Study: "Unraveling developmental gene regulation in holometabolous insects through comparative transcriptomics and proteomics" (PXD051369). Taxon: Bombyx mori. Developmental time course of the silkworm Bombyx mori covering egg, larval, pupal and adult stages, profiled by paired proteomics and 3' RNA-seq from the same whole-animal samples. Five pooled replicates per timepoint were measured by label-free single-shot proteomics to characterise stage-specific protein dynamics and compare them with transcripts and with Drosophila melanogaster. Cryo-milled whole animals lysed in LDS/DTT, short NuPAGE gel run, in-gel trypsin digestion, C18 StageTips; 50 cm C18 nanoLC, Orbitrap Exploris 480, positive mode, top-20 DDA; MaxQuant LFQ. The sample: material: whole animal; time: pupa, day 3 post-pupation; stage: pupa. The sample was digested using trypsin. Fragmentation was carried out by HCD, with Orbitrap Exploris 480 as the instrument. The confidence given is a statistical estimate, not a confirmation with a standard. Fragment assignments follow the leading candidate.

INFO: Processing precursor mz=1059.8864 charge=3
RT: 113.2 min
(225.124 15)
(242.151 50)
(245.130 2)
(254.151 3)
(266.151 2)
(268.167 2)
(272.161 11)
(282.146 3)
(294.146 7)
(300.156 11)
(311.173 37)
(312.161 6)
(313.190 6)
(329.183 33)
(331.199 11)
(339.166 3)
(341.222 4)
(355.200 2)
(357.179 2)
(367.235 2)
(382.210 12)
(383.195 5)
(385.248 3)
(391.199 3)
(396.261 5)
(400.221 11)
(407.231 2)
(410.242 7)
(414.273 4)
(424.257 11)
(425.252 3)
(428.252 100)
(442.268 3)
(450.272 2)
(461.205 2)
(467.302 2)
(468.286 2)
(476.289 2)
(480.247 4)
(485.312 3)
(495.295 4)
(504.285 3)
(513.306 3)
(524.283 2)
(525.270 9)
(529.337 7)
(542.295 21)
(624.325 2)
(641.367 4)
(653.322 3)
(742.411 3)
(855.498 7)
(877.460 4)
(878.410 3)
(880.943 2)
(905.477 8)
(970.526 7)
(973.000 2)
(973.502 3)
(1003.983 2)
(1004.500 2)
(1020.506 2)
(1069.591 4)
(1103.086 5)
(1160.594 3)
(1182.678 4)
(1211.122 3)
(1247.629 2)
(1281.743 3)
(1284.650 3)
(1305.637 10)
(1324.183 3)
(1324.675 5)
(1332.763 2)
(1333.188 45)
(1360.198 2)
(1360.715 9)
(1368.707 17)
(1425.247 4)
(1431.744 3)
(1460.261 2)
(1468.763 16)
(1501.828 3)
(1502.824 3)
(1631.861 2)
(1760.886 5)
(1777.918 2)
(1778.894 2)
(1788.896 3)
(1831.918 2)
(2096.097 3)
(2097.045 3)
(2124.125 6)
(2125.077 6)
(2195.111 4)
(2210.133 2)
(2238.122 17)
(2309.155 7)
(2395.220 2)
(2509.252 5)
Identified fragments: 331.20 = y3+; 428.25 = y4+; 542.30 = y5+; 641.37 = y6+; 742.41 = y7+; 905.48 = y8+; 1020.51 = y9+; 1305.64 = y12+; 653.32 = y12++; 1788.90 = y16+; 973.00 = y17++; 1103.09 = y19++; 1160.59 = y20++; 1211.12 = y21++; 1284.65 = y22++; 1333.19 = y23++; 1368.71 = y24++; 1425.25 = y25++; 1468.76 = y26++; 242.15 = b2+; 329.18 = b3+; 442.27 = b4+; 513.31 = b5+; 973.50 = b9+; 313.19 = y3-H2O+; 410.24 = y4-H2O+; 524.28 = y5-H2O+; 525.27 = y5-NH3+; 1324.18 = y23-H2O++; 1324.68 = y23-NH3++; 225.12 = b2-NH3+; 311.17 = b3-H2O+; 312.16 = b3-NH3+; 424.26 = b4-H2O+; 495.30 = b5-H2O+; 414.27 = a4+; 485.31 = a5+; 245.13 = internal PF; 254.15 = internal SIA-H2O; 272.16 = internal SIA; 282.15 = internal PPS; 400.22 = internal QSIA; 461.21 = internal PFTD
Sequence: LQSIAPFTDFIRPIC[Carbamidomethyl]LPSTDYTVNPPSK [near certain, 99%]
PTMs: carbamidomethylation on C15; Formula: C145H225N35O43S; Precursor mass error: +5.0 ppm; Intensity explained: 69%; Backbone bonds with an ion: 18 of 27; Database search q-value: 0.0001; Neutral mass: 3176.637 Da; Stretches of unproven order: L1-Q2, F10-I11, P13-L16, P17-T19, P26-K28